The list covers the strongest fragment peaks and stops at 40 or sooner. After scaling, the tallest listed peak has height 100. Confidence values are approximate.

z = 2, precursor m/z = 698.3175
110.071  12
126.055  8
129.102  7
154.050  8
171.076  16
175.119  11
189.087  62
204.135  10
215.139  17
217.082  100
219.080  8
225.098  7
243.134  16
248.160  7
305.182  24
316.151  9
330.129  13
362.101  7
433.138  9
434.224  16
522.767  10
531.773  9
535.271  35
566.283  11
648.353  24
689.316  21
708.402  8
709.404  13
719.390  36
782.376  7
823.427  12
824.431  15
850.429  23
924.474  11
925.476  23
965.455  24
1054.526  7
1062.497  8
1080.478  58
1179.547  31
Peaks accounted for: 217.082 b2; 189.087 a2; 1080.478 y10; 719.390 y7; 535.271 y5; 1179.547 y11; 648.353 y6; 965.455 y9; 305.182 y3; 850.429 y8; 689.316 prec-H2O++; 215.139 internal-LT; 434.224 y4; 330.129 internal-VDD; 204.135 y2; 316.151 b3; 433.138 internal-DDMA; 362.101 internal-DDM; 129.102 y1-H2O
Candidate: SEVDDMALTETGK
Probability correct: 0.99
Calculated mass: 1394.6235 Da
Mass error: -2.2 ppm
Cleavages seen: 10 of 12
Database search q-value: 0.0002
Precursor neutral mass: 1394.620 Da
Order not fixed by the main ion series: S1-E2, G12-K13

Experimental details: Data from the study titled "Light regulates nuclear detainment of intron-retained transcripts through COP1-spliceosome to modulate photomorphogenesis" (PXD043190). The sample is from Arabidopsis thaliana. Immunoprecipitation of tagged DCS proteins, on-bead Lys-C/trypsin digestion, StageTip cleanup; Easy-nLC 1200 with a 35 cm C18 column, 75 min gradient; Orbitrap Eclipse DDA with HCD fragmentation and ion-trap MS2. Proteins were proteolysed with trypsin. The experiment used HCD for fragmentation.